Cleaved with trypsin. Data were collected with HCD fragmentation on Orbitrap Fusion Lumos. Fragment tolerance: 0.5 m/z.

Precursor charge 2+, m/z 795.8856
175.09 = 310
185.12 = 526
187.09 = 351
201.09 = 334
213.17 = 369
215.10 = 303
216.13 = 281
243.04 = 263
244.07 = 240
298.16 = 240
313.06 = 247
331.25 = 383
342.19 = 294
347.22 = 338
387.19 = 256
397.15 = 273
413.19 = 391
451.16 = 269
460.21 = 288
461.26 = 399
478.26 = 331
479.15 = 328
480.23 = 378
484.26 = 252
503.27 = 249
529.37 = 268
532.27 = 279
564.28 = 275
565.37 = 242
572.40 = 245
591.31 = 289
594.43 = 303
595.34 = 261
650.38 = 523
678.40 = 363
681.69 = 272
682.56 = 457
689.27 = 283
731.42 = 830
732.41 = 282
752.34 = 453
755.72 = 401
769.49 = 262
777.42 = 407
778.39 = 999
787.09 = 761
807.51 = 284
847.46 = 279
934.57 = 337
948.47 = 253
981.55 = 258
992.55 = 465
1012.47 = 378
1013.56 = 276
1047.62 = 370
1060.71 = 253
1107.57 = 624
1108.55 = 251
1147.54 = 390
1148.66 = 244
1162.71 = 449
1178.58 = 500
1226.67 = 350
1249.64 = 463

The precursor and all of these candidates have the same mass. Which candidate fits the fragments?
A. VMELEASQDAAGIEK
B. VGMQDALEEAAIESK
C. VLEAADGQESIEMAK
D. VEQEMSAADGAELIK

Choice C, VLEAADGQESIEMAK. How many b and y ions match? 1 for A, 1 for B, 12 for C and 1 for D.

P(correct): 99%
Labelled peaks: 185.12 a(2); 213.17 b(2); 331.25 y(3)-18; 342.19 b(3); 413.19 b(4); 460.21 y(4)-18; 478.26 y(4); 484.26 b(5); 591.31 y(5); 678.40 y(6); 787.09 p-18^2; 807.51 y(7); 992.55 y(9); 1107.57 y(10); 1108.55 y(10) isotope; 1178.58 y(11); 1249.64 y(12)